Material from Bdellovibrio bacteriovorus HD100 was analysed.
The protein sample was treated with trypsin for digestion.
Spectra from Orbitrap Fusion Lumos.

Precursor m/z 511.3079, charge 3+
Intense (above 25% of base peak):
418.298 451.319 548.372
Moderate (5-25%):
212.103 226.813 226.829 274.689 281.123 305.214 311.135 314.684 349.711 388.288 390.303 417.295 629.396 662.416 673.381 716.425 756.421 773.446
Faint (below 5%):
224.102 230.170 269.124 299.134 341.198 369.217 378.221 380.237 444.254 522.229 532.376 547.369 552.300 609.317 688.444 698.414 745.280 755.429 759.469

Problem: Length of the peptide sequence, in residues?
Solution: It contains 9 residues.

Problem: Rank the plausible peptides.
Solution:
1. [TMTpro]-IPNSGPNPK[TMTpro], 0.99

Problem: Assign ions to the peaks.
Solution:
  451.319 y1
  548.372 y2
  274.689 y2^2
  662.416 y3
  759.469 y4
  380.237 y4^2
  418.298 b1
  629.396 b3
  716.425 b4
  773.446 b5
  698.414 b4-H2O
  755.429 b5-H2O
  756.421 b5-NH3
  390.303 a1
  212.103 internal-PN
  269.124 internal-GPN
  281.123 internal-PNS-H2O
  299.134 internal-PNS
  305.214 cleaved tag

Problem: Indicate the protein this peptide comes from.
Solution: Glutamine synthetase (glnA, Q6MR33), residues 345 to 353.

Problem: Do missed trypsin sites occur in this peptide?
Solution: None present.

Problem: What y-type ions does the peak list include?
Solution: y1, y2, y3 and y4.